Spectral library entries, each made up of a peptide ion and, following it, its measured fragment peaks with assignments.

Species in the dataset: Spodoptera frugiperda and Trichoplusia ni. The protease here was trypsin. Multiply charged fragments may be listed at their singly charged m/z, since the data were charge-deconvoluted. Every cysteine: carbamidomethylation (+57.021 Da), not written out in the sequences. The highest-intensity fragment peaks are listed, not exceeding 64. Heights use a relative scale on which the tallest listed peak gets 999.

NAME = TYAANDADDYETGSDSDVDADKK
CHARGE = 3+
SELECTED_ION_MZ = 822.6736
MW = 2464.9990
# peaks
115.087 Th, 29 [internal AA-CO]
129.102 Th, 103 [y1-H2O]
130.087 Th, 24 [y1-NH3]
136.076 Th, 296 [Y immonium]
143.082 Th, 34 [internal AA]
147.113 Th, 45 [y1]
159.076 Th, 26 [internal TG]
174.091 Th, 17
175.119 Th, 42
186.088 Th, 19 [internal AN]
187.072 Th, 27 [internal DA]
192.102 Th, 47
193.097 Th, 42
203.066 Th, 15 [internal SD]
207.112 Th, 23 [internal YA-CO]
226.118 Th, 23
230.077 Th, 62 [internal ND]
235.106 Th, 23 [internal YA]
237.123 Th, 999 [a2]
244.129 Th, 25 [internal DK]
251.103 Th, 26
265.118 Th, 372 [b2]
275.208 Th, 145 [y2]
284.087 Th, 23
293.113 Th, 32 [internal YE]
301.114 Th, 60 [internal AND]
302.096 Th, 39 [internal DAD]
318.146 Th, 15 [b3-H2O]
327.130 Th, 24
336.155 Th, 146 [b3]
355.125 Th, 29
367.190 Th, 15
372.151 Th, 52 [internal AAND]
385.200 Th, 40
390.235 Th, 37 [y3]
416.141 Th, 19 [internal NDAD]
417.120 Th, 20
461.272 Th, 102 [y4]
487.180 Th, 17
531.168 Th, 28
576.299 Th, 91 [y5]
602.204 Th, 15
603.223 Th, 14
673.244 Th, 16
675.367 Th, 49 [y6]
676.355 Th, 21
806.335 Th, 18
877.427 Th, 97 [y8]
937.347 Th, 21 [b9]
963.338 Th, 17
992.452 Th, 35 [y9]
1079.484 Th, 59 [y10]
1136.508 Th, 134 [y11]
1195.566 Th, 22
1220.527 Th, 14 [y12-NH3]
1237.555 Th, 156 [y12]
1348.578 Th, 38 [y13-H2O]
1366.596 Th, 61 [y13]
1529.655 Th, 18 [y14]
1579.759 Th, 672
1625.737 Th, 17
1643.755 Th, 201
1644.651 Th, 20
1830.727 Th, 18
//
Match probability: 99%